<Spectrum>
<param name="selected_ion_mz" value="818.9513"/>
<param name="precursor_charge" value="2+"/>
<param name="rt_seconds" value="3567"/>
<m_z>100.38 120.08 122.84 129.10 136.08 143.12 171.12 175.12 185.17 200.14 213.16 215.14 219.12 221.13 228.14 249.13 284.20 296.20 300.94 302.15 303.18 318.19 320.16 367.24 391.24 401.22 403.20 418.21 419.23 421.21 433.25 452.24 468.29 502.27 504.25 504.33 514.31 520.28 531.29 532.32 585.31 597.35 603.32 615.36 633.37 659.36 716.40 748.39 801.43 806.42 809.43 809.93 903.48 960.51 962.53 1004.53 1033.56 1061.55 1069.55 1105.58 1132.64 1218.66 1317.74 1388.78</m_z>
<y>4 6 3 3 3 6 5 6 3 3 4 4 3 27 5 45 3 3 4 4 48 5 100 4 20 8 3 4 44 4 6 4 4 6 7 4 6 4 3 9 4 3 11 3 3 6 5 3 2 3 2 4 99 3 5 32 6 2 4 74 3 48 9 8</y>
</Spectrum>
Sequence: TFAVITTPFGALDQR - 99%
Modified residues: none
Elemental formula: C75H117N19O22
Mass error: +15.9 ppm
Explained intensity: 85%
Cleavages seen: 12 of 14
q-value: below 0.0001
Precursor neutral mass: 1635.888 Da
Residues the ladder does not order: T1-F2, G10-A11
Matched peaks:
ion	m/z
b3	320.16
y8	903.48
y10	1105.58
y11	1218.66
y2	303.18
b2	249.13
b4	419.23
y9	1004.53
a2	221.13
a4	391.24
b5	532.32
y12	1317.74
y13	1388.78
b4-H2O	401.22
F immonium	120.08
y1	175.12
b5-H2O	514.31
int(AV-CO)	143.12
y6	659.36
int(FAV)	318.19
b7-H2O	716.40
int(AV)	171.12
y5-NH3	585.31
y8++	452.24
b3-H2O	302.15
a5	504.33
y3	418.21
int(VI)	213.16
int(IT)	215.14
b6-H2O	615.36
y7	806.42
int(TPFG)	403.20
int(VI-CO)	185.17
y4	531.29
int(FA)	219.12
int(AVI)	284.20
b6	633.37

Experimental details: Recorded for this sample: material: bacterial cells; medium: meat simulation medium; time: exponential growth phase. Proteins were digested with trypsin. How were the spectra acquired? On Q Exactive HF-X, using HCD.